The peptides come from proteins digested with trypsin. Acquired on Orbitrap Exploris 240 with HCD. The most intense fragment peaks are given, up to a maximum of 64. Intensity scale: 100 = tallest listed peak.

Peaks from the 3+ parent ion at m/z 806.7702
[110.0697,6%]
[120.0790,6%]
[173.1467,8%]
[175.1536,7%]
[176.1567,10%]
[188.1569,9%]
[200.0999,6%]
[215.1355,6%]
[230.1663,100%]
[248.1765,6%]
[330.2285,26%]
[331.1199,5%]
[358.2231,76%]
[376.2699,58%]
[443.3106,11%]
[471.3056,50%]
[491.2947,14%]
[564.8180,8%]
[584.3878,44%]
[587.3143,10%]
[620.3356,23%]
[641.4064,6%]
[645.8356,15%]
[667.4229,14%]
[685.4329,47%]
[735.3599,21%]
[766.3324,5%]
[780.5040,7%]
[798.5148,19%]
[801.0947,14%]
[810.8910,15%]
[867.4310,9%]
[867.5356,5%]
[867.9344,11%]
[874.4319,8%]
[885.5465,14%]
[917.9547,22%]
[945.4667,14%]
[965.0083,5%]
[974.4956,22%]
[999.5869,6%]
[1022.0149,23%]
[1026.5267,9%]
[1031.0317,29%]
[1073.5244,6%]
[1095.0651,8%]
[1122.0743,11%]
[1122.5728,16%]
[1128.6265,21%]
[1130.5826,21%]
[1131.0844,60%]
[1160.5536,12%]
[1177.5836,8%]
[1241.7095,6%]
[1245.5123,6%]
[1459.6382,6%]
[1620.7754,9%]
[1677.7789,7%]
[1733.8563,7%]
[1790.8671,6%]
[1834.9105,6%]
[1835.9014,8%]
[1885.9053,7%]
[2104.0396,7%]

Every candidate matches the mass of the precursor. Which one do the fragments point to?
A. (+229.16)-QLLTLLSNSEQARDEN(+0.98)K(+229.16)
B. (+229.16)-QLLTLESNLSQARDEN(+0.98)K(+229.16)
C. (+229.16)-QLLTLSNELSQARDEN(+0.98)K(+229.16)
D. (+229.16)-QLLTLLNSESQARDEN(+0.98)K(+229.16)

Final answer: C, (+229.16)-QLLTLSNELSQARDEN(+0.98)K(+229.16). The matched b and y ions number 17 for A, 21 for B, 23 for C and 19 for D.

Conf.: 99%
What each peak is: y1 at 376.2699, y2 at 491.2947, y3 at 620.3356, y4 at 735.3599, y8 at 1177.5836, y9^2+ at 645.8356, y12 at 1620.7754, y12^2+ at 810.8910, y13 at 1733.8563, y13^2+ at 867.4310, y14 at 1834.9105, y14^2+ at 917.9547, y15^2+ at 974.4956, y16^2+ at 1031.0317, b1 at 358.2231, b2 at 471.3056, b3 at 584.3878, b4 at 685.4329, b5 at 798.5148, b6 at 885.5465, b7 at 999.5869, b8 at 1128.6265, b9 at 1241.7095, b16^2+ at 1022.0149, y5-NH3 at 874.4319, y6-NH3 at 945.4667, y7-NH3 at 1073.5244, y8-NH3 at 1160.5536, b4-H2O at 667.4229, b5-H2O at 780.5040, b6-H2O at 867.5356, a1 at 330.2285, a2 at 443.3106, precursor-NH3^3+ at 801.0947, internal-QA at 200.0999, internal-LT at 215.1355, internal-SNE at 331.1199, cleaved tag at 230.1663, y13^2+ isotope at 867.9344, y14 isotope at 1835.9014